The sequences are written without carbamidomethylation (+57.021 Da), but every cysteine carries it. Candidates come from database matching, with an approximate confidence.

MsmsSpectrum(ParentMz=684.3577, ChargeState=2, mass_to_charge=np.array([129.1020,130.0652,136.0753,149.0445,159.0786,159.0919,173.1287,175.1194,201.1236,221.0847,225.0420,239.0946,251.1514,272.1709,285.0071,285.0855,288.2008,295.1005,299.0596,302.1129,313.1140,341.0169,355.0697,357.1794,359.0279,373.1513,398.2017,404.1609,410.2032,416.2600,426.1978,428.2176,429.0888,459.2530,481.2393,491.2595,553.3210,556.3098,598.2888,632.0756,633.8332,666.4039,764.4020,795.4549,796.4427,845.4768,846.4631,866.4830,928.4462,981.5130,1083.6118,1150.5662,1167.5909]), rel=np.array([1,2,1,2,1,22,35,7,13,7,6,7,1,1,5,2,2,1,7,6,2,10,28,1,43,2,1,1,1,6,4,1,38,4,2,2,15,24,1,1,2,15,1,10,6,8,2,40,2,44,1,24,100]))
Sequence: TVWDAELHQLR, probability 99%
Chemical formula: C61H94N18O18 | Calculated mass: 1366.6993 Da | Error: +1.1 ppm | Share of listed intensity explained: 60% | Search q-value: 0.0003 | Protein's organism: Trichoplusia ni | Measured neutral mass: 1366.701 Da
Labelled peaks: 159.0919 Imm-W; 173.1287 a2; 175.1194 y1; 201.1236 b2; 251.1514 int(LH); 288.2008 y2; 302.1129 int(WD); 373.1513 int(WDA); 416.2600 y3; 491.2595 y8^2+; 553.3210 y4; 633.8332 y10^2+; 666.4039 y5; 795.4549 y6; 866.4830 y7; 981.5130 y8; 1150.5662 y9-NH3; 1167.5909 y9

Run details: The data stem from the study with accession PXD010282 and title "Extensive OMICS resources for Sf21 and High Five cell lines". Species listed for the study: Spodoptera frugiperda and Trichoplusia ni. Conditions of this sample: strain: High Five; material: cells; extract: tryptic peptides, high pH reversed-phase prefractionated; method: MaxQuant Andromeda peak list, HCD FTMS. Digestion enzyme: trypsin. The software merged each recognised isotope cluster into one peak at charge 1.